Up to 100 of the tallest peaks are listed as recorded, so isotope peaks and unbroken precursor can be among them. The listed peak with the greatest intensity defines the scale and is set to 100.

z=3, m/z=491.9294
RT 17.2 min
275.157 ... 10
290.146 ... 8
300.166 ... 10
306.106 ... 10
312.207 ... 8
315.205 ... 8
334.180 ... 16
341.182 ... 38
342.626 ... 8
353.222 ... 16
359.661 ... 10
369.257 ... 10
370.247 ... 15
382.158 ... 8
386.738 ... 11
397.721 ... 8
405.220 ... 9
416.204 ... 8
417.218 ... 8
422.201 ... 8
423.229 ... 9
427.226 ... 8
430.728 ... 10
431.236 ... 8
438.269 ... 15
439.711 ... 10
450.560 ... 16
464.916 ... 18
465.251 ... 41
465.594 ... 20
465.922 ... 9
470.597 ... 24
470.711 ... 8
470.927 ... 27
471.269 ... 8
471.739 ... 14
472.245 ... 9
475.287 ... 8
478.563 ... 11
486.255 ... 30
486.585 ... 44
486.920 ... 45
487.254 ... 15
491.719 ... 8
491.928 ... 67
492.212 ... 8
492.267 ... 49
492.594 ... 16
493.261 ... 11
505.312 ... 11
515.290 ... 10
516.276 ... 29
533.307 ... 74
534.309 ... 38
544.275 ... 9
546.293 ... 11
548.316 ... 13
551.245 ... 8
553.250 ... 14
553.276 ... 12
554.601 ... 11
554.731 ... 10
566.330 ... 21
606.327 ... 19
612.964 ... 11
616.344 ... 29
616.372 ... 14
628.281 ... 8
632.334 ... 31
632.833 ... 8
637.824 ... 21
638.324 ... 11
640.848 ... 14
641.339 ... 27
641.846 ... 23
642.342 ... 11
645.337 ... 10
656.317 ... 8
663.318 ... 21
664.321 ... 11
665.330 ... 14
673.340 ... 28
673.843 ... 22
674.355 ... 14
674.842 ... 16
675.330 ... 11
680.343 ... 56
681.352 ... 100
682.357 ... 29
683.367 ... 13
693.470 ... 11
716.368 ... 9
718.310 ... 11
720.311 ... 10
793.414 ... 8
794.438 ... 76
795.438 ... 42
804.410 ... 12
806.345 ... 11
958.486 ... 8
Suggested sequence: KAGLYM[Oxidation]IDQYKK
Confidence: 99%
PTMs: oxidation on M6; Molecular formula: C67H108N16O19S; Explained intensity: 58%; Backbone bonds with an ion: 8 of 11; Order not shown by the fragments: G3-L4, Y10-K12
Fragment matches: y3 438.269 | y4 566.330 | y5 681.352 | y5²⁺ 341.182 | y6 794.438 | y6²⁺ 397.721 | y10²⁺ 637.824 | y11²⁺ 673.340 | b4 370.247 | b5 533.307 | b6 680.343 | b7 793.414 | y4-H2O 548.316 | y4-NH3²⁺ 275.157 | y11-CH4SO²⁺ 641.339 | b4-NH3 353.222 | b5-H2O 515.290 | b5-NH3 516.276 | b6-CH4SO 616.344 | b6-NH3 663.318 | a5 505.312 | prec-CH4SO³⁺ 470.597 | prec-NH3³⁺ 486.255 | prec³⁺ 491.928 | prec-CH4SO³⁺ iso1 470.927 | prec-NH3³⁺ iso1 486.585 | prec-NH3³⁺ iso2 486.920 | prec-NH3³⁺ iso3 487.254 | b5 iso1 534.309 | y10²⁺ iso1 638.324 | y11-CH4SO²⁺ iso1 641.846 | y11-CH4SO²⁺ iso2 642.342 | b6-NH3 iso1 664.321 | y11²⁺ iso1 673.843 | y5 iso1 682.357 | y6 iso1 795.438

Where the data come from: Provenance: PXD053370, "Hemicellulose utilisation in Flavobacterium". Sample origin: Flavobacterium sp. F52. Peptides were generated by digestion with trypsin. The experiment used Orbitrap Fusion as its mass spectrometer.